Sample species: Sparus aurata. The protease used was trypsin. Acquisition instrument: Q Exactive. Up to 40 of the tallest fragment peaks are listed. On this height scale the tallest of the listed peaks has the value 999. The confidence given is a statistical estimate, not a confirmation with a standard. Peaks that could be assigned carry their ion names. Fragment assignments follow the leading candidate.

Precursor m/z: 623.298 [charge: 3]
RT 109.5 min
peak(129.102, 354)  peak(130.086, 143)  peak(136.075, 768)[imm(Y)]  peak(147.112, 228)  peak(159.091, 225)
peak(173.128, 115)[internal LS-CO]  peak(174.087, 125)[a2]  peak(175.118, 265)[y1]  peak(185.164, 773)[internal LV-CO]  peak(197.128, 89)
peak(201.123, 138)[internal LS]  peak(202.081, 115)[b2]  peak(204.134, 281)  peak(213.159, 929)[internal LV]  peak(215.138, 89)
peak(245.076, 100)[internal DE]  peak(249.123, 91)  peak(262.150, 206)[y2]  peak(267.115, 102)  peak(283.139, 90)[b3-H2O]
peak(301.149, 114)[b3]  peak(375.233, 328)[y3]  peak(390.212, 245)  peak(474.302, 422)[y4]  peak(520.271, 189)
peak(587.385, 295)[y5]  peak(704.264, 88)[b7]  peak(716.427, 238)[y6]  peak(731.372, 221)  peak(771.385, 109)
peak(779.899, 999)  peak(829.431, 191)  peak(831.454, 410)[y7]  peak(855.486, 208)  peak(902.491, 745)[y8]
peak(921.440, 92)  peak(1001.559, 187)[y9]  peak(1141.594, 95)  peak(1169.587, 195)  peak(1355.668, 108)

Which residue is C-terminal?
Arginine, written R.

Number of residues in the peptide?
The peptide has 17 residues.

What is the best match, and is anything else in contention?
NSVGADC[Carbamidomethyl]YVADELVLSR
Probability: 0.99

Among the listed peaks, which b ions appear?
b2, b3 and b7.